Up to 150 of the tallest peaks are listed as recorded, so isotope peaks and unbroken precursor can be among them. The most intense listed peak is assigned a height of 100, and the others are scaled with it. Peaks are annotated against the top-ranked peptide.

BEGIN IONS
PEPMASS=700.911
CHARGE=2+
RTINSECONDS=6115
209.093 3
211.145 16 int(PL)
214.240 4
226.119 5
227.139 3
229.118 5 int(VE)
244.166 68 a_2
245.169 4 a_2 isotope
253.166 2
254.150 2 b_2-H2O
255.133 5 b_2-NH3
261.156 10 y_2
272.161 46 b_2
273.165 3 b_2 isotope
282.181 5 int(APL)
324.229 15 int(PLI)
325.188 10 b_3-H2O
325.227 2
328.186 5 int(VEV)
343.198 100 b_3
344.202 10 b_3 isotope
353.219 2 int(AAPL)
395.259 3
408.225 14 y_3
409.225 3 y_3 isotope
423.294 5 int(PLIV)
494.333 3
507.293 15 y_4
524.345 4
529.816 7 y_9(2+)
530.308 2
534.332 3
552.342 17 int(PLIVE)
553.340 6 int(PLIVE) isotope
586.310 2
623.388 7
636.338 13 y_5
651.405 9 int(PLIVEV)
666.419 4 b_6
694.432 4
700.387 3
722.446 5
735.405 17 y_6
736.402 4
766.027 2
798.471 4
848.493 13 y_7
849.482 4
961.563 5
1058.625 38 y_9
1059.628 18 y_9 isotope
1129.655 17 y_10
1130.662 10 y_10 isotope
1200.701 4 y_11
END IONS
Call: K[+72.0211]AAPLIVEVFNK
Confidence: fairly high, 90%
Backbone bonds with an ion: 9 of 11 | Precursor neutral mass: 1399.807 Da

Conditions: The sample was obtained from Homo sapiens. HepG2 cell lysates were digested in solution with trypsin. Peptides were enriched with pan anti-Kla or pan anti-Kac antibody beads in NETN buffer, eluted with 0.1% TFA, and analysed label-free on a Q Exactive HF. Conditions of this sample: strain: HepG2; material: cells; health: hepatoblastoma; genotype: SIRT1 knockout; extract: lysine lactylation peptide enrichment (pan anti-Kla). The enzyme used for digestion was trypsin. These are HCD spectra acquired on Q Exactive HF.